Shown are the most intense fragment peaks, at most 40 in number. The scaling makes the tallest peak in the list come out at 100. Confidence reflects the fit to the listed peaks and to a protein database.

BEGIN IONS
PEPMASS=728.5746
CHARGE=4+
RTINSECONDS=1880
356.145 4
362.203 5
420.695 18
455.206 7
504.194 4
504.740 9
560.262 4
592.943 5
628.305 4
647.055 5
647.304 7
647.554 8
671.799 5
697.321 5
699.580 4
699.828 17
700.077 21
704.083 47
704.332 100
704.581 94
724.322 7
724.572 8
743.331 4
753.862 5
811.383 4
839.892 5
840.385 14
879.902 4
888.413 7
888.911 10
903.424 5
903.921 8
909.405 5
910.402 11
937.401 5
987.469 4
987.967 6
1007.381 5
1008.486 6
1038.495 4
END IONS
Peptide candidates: {"LDSHSQNQKPEELNGQVS[Phospho]PDEHSGAK": "fairly high, 90%"}
PTMs: phosphorylation on S18; Elemental formula: C116H184N37O49P; Precursor error: -3.0 ppm; Share of listed intensity explained: 82%; Bonds covered: 10 of 25; Observed mass: 2910.269 Da
Peak identities:
- int PEE, 356.145
- y4, 362.203
- y8++, 420.695
- y9-H3PO4++, 455.206
- y9++, 504.194
- y10-H3PO4++, 504.740
- y6, 628.305
- b12++, 697.321
- prec-H3PO4++++, 704.083
- prec-H3PO4++++ 13C, 704.332
- prec-H3PO4++++ 13C2, 704.581
- prec-NH3++++, 724.322
- prec-NH3++++ 13C, 724.572
- y7, 743.331
- b13++, 753.862
- y16-H3PO4++, 839.892
- y8, 840.385
- y17-H3PO4++, 888.413
- y17-H3PO4++ 13C, 888.911
- b16++, 903.424
- b16++ 13C, 903.921
- y9-H3PO4, 909.405
- b8, 910.402
- y17++, 937.401
- b18-H3PO4++, 987.469
- b18-H3PO4++ 13C, 987.967
- y9, 1007.381
- b9, 1038.495

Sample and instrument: The sample originates from Arabidopsis thaliana. Sample details: strain: Col-0; genotype: wild type; material: shoot; treatment: abscisic acid (ABA); dose: 50 µM; time: 90 min; extract: phosphopeptide enrichment (HAMMOC). Protease for the digest: trypsin. Acquired on Q Exactive with HCD.